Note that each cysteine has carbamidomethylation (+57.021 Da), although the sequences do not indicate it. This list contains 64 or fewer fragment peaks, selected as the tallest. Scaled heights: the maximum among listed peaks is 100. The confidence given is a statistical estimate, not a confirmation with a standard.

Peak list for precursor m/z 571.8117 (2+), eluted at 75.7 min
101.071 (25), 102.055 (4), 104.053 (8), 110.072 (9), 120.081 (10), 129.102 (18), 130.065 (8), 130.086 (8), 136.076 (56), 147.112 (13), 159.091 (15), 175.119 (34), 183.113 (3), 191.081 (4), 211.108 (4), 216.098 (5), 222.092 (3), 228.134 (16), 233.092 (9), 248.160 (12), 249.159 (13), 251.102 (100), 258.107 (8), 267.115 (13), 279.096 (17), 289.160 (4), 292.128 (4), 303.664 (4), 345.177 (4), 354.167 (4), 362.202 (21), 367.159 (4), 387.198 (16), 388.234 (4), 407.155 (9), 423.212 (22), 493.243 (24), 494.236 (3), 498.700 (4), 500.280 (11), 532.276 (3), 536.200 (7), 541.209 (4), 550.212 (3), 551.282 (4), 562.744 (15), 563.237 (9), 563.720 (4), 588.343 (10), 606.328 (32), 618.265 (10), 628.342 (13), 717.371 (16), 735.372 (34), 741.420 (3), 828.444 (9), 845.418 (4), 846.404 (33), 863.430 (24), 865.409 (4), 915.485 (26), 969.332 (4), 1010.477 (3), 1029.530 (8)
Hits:
- INSSLQLPDR (0.99)
Modified residues: none | Monoisotopic mass: 1141.6091 Da | Precursor mass error: -0.3 ppm | Share of listed intensity explained: 20% | Backbone bonds with an ion: 8 of 9 | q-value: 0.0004 | Stretches of unproven order: P8-D9
Fragment annotation: Q immonium = 101.07, y1 = 175.12, b2-NH3 = 211.11, b2 = 228.13, y3 = 387.20, y4 = 500.28, y5 = 628.34, y6 = 741.42, y7 = 828.44, y8 = 915.49, y9 = 1029.53

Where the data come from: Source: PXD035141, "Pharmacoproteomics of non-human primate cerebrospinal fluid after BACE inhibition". The sample was prepared from Macaca mulatta. Recorded for this sample: material: cerebrospinal fluid. Digestion: trypsin. The measurements used Q Exactive as the mass spectrometer and HCD for fragmentation.